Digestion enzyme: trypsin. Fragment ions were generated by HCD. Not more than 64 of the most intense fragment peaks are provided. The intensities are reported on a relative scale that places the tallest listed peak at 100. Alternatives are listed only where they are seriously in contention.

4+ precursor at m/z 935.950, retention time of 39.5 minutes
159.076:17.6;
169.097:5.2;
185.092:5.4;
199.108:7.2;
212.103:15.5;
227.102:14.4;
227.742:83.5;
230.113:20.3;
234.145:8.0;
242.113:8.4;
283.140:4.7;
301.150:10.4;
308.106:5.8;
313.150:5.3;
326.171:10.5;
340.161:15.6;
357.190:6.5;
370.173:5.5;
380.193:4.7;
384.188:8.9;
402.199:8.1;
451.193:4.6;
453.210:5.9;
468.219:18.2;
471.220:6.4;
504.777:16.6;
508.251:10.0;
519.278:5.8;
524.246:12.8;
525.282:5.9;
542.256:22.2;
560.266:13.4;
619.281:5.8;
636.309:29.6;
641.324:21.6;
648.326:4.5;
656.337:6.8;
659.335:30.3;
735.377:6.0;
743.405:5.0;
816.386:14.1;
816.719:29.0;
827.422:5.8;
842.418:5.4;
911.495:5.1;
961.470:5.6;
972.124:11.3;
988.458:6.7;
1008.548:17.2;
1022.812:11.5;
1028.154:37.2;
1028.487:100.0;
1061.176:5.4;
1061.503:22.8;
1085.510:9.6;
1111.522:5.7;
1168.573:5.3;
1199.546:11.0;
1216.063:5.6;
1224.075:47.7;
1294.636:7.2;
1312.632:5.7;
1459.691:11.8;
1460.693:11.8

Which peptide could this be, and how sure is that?
#1 SAAATSAVPAPNQQPEVFC(cam)NQIFINNEWHDAVSK (almost certain, 99%)

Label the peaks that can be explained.
- 159.076: b2
- 169.097: internal PA
- 199.108: internal PE-28
- 212.103: b3-18
- 227.102: internal PE
- 230.113: b3
- 234.145: y2
- 283.140: b4-18
- 301.150: b4
- 308.106: internal FC(cam)
- 326.171: internal PEV
- 340.161: internal PNQ
- 380.193: internal PAPN
- 384.188: b5-18
- 402.199: b5
- 468.219: internal PNQQ
- 471.220: b6-18
- 508.251: internal PAPNQ
- 519.278: y5
- 542.256: b7-18
- 560.266: b7
- 636.309: internal PAPNQQ
- 641.324: b8-18
- 656.337: y6
- 659.335: b8
- 816.386: y20^3
- 816.719: y20^3 isotope
- 827.422: b10
- 842.418: y7
- 972.124: y24^3
- 1028.154: y26^3
- 1028.487: y26^3 isotope
- 1061.176: y27^3
- 1061.503: y17^2
- 1085.510: y9
- 1199.546: y10
- 1224.075: y20^2
- 1294.636: b14
- 1312.632: y11
- 1459.691: y12
- 1460.693: y12 isotope

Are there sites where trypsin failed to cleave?
None were missed.

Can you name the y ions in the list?
y2, y5, y6, y7, y9, y10, y11, y12, y17, y20, y24, y26 and y27.

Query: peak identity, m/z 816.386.
The signal at m/z 816.386 corresponds to y20^3, namely the last 20 residues (PEVFCNQIFINNEWHDAVSK), charge 3+.